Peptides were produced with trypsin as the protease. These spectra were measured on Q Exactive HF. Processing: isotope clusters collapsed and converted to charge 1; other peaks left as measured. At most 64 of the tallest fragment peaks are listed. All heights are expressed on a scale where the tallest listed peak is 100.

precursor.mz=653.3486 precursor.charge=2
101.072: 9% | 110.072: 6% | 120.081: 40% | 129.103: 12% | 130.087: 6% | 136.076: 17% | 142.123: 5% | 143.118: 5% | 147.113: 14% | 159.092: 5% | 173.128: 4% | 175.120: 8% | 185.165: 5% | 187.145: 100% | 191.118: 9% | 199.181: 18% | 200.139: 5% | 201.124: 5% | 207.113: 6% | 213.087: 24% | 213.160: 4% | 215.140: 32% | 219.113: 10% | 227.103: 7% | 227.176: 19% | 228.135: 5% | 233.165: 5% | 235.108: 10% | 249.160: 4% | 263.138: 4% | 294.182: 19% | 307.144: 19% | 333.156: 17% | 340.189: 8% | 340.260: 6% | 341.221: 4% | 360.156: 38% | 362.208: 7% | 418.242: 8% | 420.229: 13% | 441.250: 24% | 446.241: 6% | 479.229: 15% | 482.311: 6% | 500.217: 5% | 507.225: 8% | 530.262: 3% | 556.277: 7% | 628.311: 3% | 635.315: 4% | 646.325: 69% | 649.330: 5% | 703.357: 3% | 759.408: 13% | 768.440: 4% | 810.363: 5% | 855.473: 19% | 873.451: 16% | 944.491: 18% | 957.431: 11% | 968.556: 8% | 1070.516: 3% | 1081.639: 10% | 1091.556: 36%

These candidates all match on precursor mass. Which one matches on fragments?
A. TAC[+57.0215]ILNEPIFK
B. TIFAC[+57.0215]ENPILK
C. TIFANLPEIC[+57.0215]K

C.

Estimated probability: 99%
Annotation:
120.081  imm F
129.103  y1-18
130.087  y1-17
147.113  y1
187.145  a2
191.118  int. FA-28
200.139  int. NL-28
215.140  b2
219.113  int. FA
227.103  int. PE
228.135  int. NL
307.144  y2
333.156  int. FAN
340.189  int. LPE
362.208  b3
420.229  y3
446.241  int. IFAN
500.217  int. PEIC[+57.0215]
530.262  b5-17
628.311  y5-18
646.325  y5
759.408  y6
873.451  y7
944.491  y8
1091.556  y9